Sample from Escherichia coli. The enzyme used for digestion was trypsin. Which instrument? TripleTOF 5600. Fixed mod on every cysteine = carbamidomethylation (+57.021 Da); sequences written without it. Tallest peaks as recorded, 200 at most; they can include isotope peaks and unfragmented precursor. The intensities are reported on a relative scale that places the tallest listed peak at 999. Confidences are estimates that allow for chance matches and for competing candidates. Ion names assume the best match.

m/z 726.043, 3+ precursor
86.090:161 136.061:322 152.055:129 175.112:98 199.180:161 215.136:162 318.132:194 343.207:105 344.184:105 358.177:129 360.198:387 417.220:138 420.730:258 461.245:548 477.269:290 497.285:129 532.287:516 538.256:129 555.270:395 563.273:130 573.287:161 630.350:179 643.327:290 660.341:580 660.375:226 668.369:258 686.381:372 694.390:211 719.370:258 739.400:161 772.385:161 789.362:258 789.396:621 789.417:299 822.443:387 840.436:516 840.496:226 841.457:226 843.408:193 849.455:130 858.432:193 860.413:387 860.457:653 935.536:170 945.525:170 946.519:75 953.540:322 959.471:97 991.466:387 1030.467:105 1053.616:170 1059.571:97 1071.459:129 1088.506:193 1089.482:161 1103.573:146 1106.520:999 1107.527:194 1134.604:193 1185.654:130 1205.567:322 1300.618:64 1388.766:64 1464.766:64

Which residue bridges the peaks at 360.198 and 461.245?
Gap 101.047: threonine (T), residue mass 101.048.

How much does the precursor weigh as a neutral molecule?
It comes to 2175.107 Da, via (m/z − 1.00728) × 3.

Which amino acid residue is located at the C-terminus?
Residue: arginine (R).

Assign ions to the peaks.
360.198 y_3, 461.245 y_4, 532.287 y_5, 660.341 y_6, 789.396 y_7, 860.413 y_8, 991.466 y_9, 1205.567 y_11, 573.287 b_5, 686.381 b_6, 1185.654 b_11, 643.327 y_6-NH3, 843.408 y_8-NH3, 1089.482 y_10-NH3, 1300.618 y_12-H2O, 555.270 b_5-H2O, 668.369 b_6-H2O, 739.400 b_7-H2O, 840.436 b_8-H2O, 953.540 b_9-H2O, 344.184 TIE internal

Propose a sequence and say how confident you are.
QTIETIATLVDMAEQATGQR [high]

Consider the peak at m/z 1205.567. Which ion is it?
The m/z 1205.567 peak is y_11, meaning the last 11 residues (VDMAEQATGQR), charge 1+.